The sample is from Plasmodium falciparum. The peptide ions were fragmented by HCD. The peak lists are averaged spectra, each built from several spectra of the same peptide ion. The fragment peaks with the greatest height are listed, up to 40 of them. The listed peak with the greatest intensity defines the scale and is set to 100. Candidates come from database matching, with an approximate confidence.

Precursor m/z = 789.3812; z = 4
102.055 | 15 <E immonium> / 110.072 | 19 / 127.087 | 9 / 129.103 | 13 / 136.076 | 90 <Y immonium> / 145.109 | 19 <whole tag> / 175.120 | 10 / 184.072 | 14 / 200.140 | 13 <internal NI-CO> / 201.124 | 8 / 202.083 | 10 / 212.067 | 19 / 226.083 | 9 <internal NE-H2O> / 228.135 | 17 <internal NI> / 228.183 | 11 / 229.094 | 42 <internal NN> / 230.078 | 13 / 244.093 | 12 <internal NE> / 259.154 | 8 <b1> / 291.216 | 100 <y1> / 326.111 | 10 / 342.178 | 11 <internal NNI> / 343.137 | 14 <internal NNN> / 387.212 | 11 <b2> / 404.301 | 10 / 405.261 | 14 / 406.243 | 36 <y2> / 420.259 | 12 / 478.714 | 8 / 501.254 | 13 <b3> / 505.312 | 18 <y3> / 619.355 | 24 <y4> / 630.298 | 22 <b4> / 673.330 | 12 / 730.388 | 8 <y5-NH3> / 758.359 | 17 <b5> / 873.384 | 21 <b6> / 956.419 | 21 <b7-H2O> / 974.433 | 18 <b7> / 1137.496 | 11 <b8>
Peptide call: [+144.1021]-NQNEQDTYVNNNIINNFNNQNVDK[+144.1021]
Assignment confidence: 99%
Mods: an iTRAQ 4-plex tag on the N-terminus and an iTRAQ 4-plex tag on K24
Elemental formula: C126[13C]6H204N40[15N]2O48
Monoisotopic mass: 3153.4955 Da
Intensity explained: 75%
Order not shown by the fragments: V9-Q20